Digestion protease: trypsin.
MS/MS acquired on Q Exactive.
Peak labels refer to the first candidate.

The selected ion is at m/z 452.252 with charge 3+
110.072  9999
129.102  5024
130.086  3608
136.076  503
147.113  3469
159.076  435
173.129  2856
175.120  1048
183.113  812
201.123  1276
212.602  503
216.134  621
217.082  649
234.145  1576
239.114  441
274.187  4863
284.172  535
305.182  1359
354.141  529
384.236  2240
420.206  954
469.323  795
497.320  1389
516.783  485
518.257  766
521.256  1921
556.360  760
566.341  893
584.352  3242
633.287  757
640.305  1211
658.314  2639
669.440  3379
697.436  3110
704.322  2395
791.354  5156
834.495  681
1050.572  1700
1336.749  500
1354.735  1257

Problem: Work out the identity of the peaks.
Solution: 147.113 (y1) | 234.145 (y2) | 305.182 (y3) | 420.206 (y4) | 521.256 (y5) | 658.314 (y6) | 384.236 (b4) | 497.320 (b5) | 584.352 (b6) | 697.436 (b7) | 834.495 (b8) | 1050.572 (b10) | 129.102 (y1-H2O) | 130.086 (y1-NH3) | 216.134 (y2-H2O) | 640.305 (y6-H2O) | 566.341 (b6-H2O) | 516.783 (b10-H2O++) | 469.323 (a5) | 556.360 (a6) | 669.440 (a7) | 159.076 (internal AS) | 173.129 (internal IS-CO) | 183.113 (internal IS-H2O) | 201.123 (internal IS) | 217.082 (internal TD) | 239.114 (internal HT) | 354.141 (internal HTD) | 110.072 (H immonium)

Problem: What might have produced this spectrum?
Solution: {"RVGAISIHTDASK": 0.99}

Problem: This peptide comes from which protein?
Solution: Uncharacterized oxidoreductase YurR (yurR, O32159), residues 88 to 100.